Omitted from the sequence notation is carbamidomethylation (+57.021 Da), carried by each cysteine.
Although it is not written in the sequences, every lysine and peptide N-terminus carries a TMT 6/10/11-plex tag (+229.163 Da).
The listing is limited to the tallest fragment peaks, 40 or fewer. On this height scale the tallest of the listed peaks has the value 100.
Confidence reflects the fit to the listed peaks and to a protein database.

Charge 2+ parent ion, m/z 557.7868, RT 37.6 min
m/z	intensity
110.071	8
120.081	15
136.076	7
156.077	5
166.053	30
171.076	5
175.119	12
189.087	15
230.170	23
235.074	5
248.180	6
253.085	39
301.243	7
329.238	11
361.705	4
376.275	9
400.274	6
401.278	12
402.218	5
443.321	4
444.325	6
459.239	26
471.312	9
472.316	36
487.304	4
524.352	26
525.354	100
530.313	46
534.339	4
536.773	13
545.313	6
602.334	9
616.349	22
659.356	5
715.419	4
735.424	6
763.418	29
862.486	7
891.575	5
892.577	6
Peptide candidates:
* VSEAFVSM(ox)	almost certain, 99%
Elemental formula: C46[13C]4H80N9[15N]O16S
Theoretical neutral mass: 1113.5579 Da
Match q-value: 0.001
Protein's organism: Oceanidesulfovibrio marinus
Observed mass: 1113.559 Da
Cleavage: one end was not made by the enzyme
Order not shown by the fragments: S2-E3
Matched peaks: y1 at 166.053 | y2 at 253.085 | b1 at 329.238 | b3 at 545.313 | b4 at 616.349 | b5 at 763.418 | b6 at 862.486 | y2-CH4SO at 189.087 | y2-H2O at 235.074 | a1 at 301.243 | a5 at 735.424 | F immonium at 120.081 | tag ion at 230.170

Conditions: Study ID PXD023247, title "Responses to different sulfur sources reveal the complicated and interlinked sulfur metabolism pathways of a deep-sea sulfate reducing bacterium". organism=Oceanidesulfovibrio marinus. Sample conditions: run type: fraction series; strain: CS1; material: cells. The proteins were cleaved with trypsin. The fragmentation method was HCD, and the measurements were made on Q Exactive Plus.